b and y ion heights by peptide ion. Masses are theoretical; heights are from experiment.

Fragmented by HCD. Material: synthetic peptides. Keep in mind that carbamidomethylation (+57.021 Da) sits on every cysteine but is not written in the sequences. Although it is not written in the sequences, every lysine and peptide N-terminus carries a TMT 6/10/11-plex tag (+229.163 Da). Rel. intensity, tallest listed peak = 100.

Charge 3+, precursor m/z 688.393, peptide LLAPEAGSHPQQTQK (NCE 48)
1. 303.195 = 1 = y3^2
2. 343.254 = 99 = b1
3. 376.276 = 46 = y1
4. 456.338 = 97 = b2
5. 504.334 = 20 = y2
6. 527.375 = 100 = b3
7. 605.382 = 22 = y3
8. 624.428 = 2 = b4
9. 733.441 = 11 = y4
10. 753.471 = 19 = b5
11. 824.508 = 5 = b6
12. 861.499 = 3 = y5
13. 881.529 = 9 = b7
14. 958.552 = 9 = y6
15. 968.561 = 4 = b8

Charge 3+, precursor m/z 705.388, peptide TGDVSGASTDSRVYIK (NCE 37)
1. 331.218 = 5 = b1
2. 376.276 = 19 = y1
3. 388.239 = 2 = b2
4. 454.300 = 2 = y5^2
5. 489.360 = 11 = y2
6. 497.816 = 100 = y6^2
7. 503.266 = 29 = b3
8. 555.329 = 1 = y7^2
9. 602.335 = 6 = b4
10. 649.369 = 1 = y9^2
11. 652.423 = 14 = y3
12. 682.336 = 5 = b12^2
13. 689.367 = 5 = b5
14. 713.399 = 2 = y11^2
15. 746.388 = 6 = b6
16. 751.492 = 9 = y4
17. 756.915 = 4 = y12^2
18. 806.449 = 15 = y13^2
19. 813.402 = 2 = b14^2
20. 817.425 = 6 = b7
21. 863.962 = 1 = y14^2
22. 869.944 = 2 = b15^2
23. 892.473 = 5 = y15^2
24. 904.457 = 3 = b8
25. 994.625 = 2 = y6
26. 1005.505 = 1 = b9
27. 1120.532 = 17 = b10

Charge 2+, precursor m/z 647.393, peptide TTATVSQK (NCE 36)
1. 331.218 = 65 = b1
2. 376.276 = 51 = y1
3. 432.266 = 35 = b2
4. 503.303 = 34 = b3
5. 504.334 = 27 = y2
6. 591.366 = 100 = y3
7. 604.350 = 67 = b4
8. 690.435 = 43 = y4
9. 703.419 = 40 = b5
10. 790.451 = 33 = b6
11. 791.482 = 74 = y5
12. 862.520 = 40 = y6
13. 918.509 = 12 = b7
14. 963.567 = 54 = y7

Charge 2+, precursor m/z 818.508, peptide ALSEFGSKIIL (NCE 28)
1. 301.207 = 14 = b1
2. 414.291 = 15 = b2
3. 501.323 = 6 = b3
4. 630.366 = 11 = b4
5. 639.877 = 23 = b8^2
6. 696.419 = 69 = b9^2
7. 752.961 = 100 = b10^2
8. 777.434 = 6 = b5
9. 802.560 = 2 = y5
10. 834.456 = 2 = b6
11. 859.581 = 6 = y6
12. 921.488 = 1 = b7
13. 1006.650 = 5 = y7
14. 1135.692 = 3 = y8
15. 1222.724 = 7 = y9
16. 1335.808 = 5 = y10

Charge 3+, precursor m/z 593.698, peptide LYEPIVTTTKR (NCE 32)
1. 175.119 = 33 = y1
2. 343.254 = 33 = b1
3. 572.866 = 100 = y8^2
4. 635.360 = 100 = b3
5. 637.388 = 17 = y9^2
6. 718.919 = 67 = y10^2
7. 802.987 = 50 = b10^2
8. 835.520 = 17 = y5
9. 845.497 = 50 = b5
10. 1144.725 = 17 = y8

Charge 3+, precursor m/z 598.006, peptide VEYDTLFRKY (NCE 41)
1. 182.081 = 3 = y1
2. 329.239 = 18 = b1
3. 348.224 = 2 = y3^2
4. 421.758 = 3 = y4^2
5. 458.281 = 41 = b2
6. 478.300 = 4 = y5^2
7. 528.824 = 58 = y6^2
8. 539.339 = 31 = y2
9. 586.337 = 4 = y7^2
10. 621.345 = 18 = b3
11. 627.340 = 7 = b8^2
12. 667.869 = 11 = y8^2
13. 695.440 = 2 = y3
14. 732.390 = 12 = y9^2
15. 736.371 = 100 = b4
16. 837.419 = 37 = b5
17. 842.509 = 3 = y4
18. 950.503 = 12 = b6
19. 1056.640 = 4 = y6
20. 1097.572 = 5 = b7
21. 1171.667 = 4 = y7
22. 1253.673 = 2 = b8
23. 1334.731 = 4 = y8
24. 1463.773 = 9 = y9

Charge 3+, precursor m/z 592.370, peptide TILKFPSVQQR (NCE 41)
1. 175.119 = 88 = y1
2. 303.178 = 10 = y2
3. 331.218 = 61 = b1
4. 357.698 = 6 = y6^2
5. 431.236 = 13 = y3
6. 444.302 = 47 = b2
7. 457.826 = 85 = b4^2
8. 530.305 = 10 = y4
9. 531.360 = 65 = b5^2
10. 557.386 = 50 = b3
11. 579.886 = 9 = b6^2
12. 609.861 = 16 = y8^2
13. 617.337 = 15 = y5
14. 623.402 = 81 = b7^2
15. 666.404 = 27 = y9^2
16. 672.936 = 24 = b8^2
17. 714.389 = 100 = y6
18. 722.945 = 27 = y10^2
19. 736.966 = 15 = b9^2
20. 800.995 = 22 = b10^2
21. 861.458 = 56 = y7
22. 1218.716 = 13 = y8
23. 1331.800 = 4 = y9